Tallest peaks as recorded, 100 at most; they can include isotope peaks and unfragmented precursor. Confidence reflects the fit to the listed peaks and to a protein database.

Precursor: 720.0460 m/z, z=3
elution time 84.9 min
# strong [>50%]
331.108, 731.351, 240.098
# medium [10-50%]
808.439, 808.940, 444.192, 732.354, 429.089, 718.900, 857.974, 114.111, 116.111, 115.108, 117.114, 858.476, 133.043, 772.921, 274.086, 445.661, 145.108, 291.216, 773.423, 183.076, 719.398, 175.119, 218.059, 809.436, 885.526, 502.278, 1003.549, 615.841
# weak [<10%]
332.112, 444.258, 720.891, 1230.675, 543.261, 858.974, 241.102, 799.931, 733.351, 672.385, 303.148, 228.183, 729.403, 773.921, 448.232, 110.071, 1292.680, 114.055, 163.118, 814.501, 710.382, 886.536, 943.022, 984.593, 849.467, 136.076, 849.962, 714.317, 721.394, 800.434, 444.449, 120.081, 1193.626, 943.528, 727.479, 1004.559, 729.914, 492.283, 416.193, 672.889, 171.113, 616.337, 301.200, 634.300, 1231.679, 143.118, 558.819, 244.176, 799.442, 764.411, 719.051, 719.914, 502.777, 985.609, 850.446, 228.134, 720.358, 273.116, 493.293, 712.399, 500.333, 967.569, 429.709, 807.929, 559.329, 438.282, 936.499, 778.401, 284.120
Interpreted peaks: 175.119 y_1 +R | 448.232 y_3 +C[+57.0215]L | 634.300 y_5 +GE | 731.351 y_6 +P | 1003.549 y_7 +K[+144.1021] | 502.278 y_7^2 | 558.819 y_8^2 +L | 1230.675 y_9 +N | 615.841 y_9^2 | 672.385 y_10^2 +L | 729.403 y_11^2 +N | 772.921 y_12^2 +S | 808.439 y_13^2 +A | 857.974 y_14^2 +V | 943.022 y_16^2 +GL | 274.086 b_2 +[+42.0106]-AC[+57.0215] | 331.108 b_3 +G | 444.192 b_4 +L | 543.261 b_5 +V | 714.317 y_6-NH3 | 764.411 y_12-NH3^2 | 799.442 y_13-H2O^2 | 799.931 y_13-NH3^2 | 849.467 y_14-NH3^2 | 143.118 internal-GL-CO | 171.113 internal-GL | 218.059 internal-C[+57.0215]G | 228.134 internal-NL | 500.333 internal-NLK[+144.1021] | 133.043 immonium C(cam) | 145.108 intact tag | 114.111 tag reporter | 115.108 tag reporter | 116.111 tag reporter | 117.114 tag reporter | 332.112 b_3 isotope | 502.777 y_7^2 isotope | 616.337 y_9^2 isotope | 672.889 y_10^2 isotope | 732.354 y_6 isotope | 733.351 y_6 2nd isotope | 773.423 y_12^2 isotope | 773.921 y_12^2 2nd isotope | 800.434 y_13-NH3^2 isotope | 808.940 y_13^2 isotope | 809.436 y_13^2 2nd isotope | 849.962 y_14-NH3^2 isotope | 858.476 y_14^2 isotope | 858.974 y_14^2 2nd isotope | 943.528 y_16^2 isotope | 1004.559 y_7 isotope | 1231.679 y_9 isotope
Best match: [+42.0106]-AC[+57.0215]GLVASNLNLK[+144.1021]PGEC[+57.0215]LR (0.99)
Calculated monoisotopic mass: 2157.1156 Da
Precursor error: +0.3 ppm
Explained intensity: 67%
Bond coverage: 14 of 17
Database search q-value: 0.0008
Protein's organism: Homo sapiens
Precursor neutral mass: 2157.116 Da
Order not shown by the fragments: A1-C2, G14-E15, C16-L17

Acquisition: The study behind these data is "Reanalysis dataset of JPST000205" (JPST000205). Sample source (organism): Homo sapiens. iTRAQ 4-plex labelled peptides from HCT116 clones, SCX fractionation, reversed-phase LC-MS/MS on LTQ Orbitrap Velos with HCD (and CID) fragmentation. Peptides were produced with trypsin as the protease. Mass spectrometer used: LTQ Orbitrap Velos.